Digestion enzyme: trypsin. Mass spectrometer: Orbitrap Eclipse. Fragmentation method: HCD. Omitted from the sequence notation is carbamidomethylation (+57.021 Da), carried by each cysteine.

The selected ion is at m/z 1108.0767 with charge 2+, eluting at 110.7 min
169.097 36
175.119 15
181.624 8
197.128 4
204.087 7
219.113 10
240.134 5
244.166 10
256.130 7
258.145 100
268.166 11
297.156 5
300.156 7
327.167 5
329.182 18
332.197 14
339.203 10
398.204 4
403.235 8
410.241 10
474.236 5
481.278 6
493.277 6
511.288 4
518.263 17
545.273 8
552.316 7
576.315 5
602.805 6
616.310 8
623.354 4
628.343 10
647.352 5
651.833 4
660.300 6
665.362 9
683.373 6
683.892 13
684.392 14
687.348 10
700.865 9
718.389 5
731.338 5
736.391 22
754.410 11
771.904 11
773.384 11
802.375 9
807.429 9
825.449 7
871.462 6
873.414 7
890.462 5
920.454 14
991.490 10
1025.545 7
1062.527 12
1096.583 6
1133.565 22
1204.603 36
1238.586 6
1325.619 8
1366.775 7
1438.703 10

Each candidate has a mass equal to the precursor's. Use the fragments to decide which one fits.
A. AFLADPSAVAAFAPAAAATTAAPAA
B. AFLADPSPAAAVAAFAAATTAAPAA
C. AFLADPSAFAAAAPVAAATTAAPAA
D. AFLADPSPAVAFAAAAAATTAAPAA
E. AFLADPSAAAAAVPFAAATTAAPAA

Answer C: AFLADPSAFAAAAPVAAATTAAPAA. Ion matches (b and y): 7 for A, 6 for B, 12 for C, 6 for D and 7 for E.

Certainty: 99%
Identified fragments: b2 219.113, y3-H2O 240.134, internal PSA 256.130, y3 258.145, internal APV 268.166, internal LAD 300.156, y4 329.182, b3 332.197, internal AAPV 339.203, b4 403.235, internal PVAAA 410.241, internal PSAFA 474.236, internal PVAAAT 511.288, b5 518.263, internal PSAFAA 545.273, b8 773.384, b9 920.454, b10 991.490, b11 1062.527, b12 1133.565, b13 1204.603